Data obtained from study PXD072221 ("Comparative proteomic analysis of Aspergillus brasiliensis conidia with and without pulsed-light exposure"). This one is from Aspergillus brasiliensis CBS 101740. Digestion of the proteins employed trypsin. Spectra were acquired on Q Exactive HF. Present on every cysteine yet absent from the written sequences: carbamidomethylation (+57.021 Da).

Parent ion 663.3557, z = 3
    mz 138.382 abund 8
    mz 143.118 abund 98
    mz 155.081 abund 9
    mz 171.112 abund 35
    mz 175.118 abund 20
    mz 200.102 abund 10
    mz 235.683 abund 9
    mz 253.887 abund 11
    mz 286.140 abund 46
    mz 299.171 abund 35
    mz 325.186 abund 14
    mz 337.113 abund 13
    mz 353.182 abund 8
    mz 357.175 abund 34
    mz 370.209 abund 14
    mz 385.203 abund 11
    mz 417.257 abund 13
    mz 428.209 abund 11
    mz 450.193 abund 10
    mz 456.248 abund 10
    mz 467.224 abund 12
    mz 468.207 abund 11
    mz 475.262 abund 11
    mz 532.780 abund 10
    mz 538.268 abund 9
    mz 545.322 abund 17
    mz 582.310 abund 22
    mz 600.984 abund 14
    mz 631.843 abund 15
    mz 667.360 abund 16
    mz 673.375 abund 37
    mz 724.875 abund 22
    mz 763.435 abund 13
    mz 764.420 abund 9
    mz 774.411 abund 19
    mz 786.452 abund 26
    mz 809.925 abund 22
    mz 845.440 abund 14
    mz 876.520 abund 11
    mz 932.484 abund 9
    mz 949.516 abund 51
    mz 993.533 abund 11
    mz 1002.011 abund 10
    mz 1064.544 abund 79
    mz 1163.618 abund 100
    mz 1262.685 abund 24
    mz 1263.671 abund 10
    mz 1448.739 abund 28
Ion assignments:
175.118,y1 +R
417.257,y3 +NK
545.322,y4 +Q
673.375,y5 +Q
786.452,y6 +L
949.516,y7 +Y
475.262,y7²⁺
1064.544,y8 +D
532.780,y8²⁺
1163.618,y9 +V
582.310,y9²⁺
1262.685,y10 +V
631.843,y10²⁺
667.360,y11²⁺ +A
1448.739,y12 +D
724.875,y12²⁺
774.411,y13²⁺ +V
809.925,y14²⁺ +A
845.440,y15²⁺ +A
171.112,b2 +GI
299.171,b3 +Q
370.209,b4 +A
932.484,y7-NH3
353.182,b4-NH3
143.118,a2
200.102,internal QA
286.140,internal AVD
357.175,internal AAVD
Sequences that fit:
- GIQAAVDAVVDYLQQNKR 99%
Modifications: none; Chemical formula: C86H142N26O28; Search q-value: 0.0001; Protein's organism: Aspergillus brasiliensis; Stretches of unproven order: G1-I2, N16-K17